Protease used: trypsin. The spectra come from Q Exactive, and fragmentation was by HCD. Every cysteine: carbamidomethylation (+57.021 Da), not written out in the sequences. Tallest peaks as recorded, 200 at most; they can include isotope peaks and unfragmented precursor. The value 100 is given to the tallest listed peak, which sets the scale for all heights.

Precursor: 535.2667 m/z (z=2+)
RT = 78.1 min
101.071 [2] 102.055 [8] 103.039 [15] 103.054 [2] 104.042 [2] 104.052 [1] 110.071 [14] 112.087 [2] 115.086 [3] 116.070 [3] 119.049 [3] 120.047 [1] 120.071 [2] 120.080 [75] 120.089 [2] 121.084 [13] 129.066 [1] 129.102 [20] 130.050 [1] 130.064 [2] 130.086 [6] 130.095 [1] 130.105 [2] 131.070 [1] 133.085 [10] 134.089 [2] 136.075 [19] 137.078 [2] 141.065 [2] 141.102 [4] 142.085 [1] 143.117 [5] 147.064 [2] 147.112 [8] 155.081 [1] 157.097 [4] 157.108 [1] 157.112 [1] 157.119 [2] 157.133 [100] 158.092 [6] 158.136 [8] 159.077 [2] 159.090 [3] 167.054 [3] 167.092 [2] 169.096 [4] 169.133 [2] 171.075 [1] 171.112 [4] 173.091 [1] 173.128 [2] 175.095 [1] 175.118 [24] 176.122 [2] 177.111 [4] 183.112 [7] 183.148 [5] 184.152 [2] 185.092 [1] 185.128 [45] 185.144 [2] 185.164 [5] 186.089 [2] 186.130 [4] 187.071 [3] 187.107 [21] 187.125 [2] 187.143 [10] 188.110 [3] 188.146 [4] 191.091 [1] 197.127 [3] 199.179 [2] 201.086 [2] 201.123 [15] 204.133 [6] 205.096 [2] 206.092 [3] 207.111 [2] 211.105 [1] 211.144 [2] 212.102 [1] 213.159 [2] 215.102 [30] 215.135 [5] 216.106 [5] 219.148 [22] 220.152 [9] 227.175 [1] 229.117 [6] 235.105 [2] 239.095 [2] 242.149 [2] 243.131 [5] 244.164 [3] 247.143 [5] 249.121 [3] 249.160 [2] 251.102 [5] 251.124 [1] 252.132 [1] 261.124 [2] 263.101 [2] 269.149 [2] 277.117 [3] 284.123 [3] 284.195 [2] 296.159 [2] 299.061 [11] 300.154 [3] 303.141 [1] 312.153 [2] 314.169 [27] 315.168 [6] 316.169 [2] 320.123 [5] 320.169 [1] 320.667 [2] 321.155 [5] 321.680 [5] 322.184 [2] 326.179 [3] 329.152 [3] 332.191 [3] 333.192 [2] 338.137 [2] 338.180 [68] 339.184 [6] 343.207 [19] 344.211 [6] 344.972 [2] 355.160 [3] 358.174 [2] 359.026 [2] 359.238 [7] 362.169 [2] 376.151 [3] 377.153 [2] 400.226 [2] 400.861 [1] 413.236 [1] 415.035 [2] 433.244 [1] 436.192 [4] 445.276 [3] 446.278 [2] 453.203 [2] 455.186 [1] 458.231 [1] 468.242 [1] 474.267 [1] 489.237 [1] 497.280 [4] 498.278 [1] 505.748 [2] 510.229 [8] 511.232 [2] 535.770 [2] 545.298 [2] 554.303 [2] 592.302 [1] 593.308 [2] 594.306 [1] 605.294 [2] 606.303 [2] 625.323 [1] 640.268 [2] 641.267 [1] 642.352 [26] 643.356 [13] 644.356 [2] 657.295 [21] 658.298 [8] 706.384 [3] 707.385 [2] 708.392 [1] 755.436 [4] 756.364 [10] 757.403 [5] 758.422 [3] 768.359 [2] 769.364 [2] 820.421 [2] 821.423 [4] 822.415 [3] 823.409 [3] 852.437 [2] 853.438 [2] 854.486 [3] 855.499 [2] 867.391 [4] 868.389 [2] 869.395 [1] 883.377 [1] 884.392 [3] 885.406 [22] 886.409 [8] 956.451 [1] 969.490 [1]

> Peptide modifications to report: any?
No reportable modification.

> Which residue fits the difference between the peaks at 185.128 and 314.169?
Gap 129.041: glutamate (E), residue mass 129.043.

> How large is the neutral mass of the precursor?
1068.519 Da, which is the difference m/z − 1.00728 multiplied by 2.

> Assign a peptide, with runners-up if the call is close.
{"AIEVFGDYR": "firm, 99%"}

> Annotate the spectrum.
102.055: imm. E, 112.087: imm. R-NH3, 120.080: imm. F, 121.084: imm. F 13C, 136.075: imm. Y, 137.078: imm. Y 13C, 157.108: y1-H2O, 157.133: a2, 158.092: y1-NH3, 158.136: a2 13C, 175.118: y1, 176.122: y1 13C, 185.128: b2, 201.123: int EV-CO, 205.096: int FG, 211.105: int EV-H2O, 219.148: int VF-CO, 229.117: int EV, 243.131: int IE, 247.143: int VF, 296.159: b3-H2O, 314.169: b3, 320.123: int FGD, 320.169: y2-H2O, 321.155: y2-NH3, 329.152: y5^2, 338.180: y2, 339.184: y2 13C, 413.236: b4, 453.203: y3, 510.229: y4, 511.232: y4 13C, 640.268: y5-NH3, 641.267: y5-NH3 13C, 657.295: y5, 658.298: y5 13C, 756.364: y6, 867.391: y7-H2O, 868.389: y7-H2O 13C, 869.395: y7-H2O 13C2, 885.406: y7, 886.409: y7 13C

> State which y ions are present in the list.
y1, y2, y3, y4, y5, y6 and y7.

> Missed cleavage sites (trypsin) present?
Zero missed sites.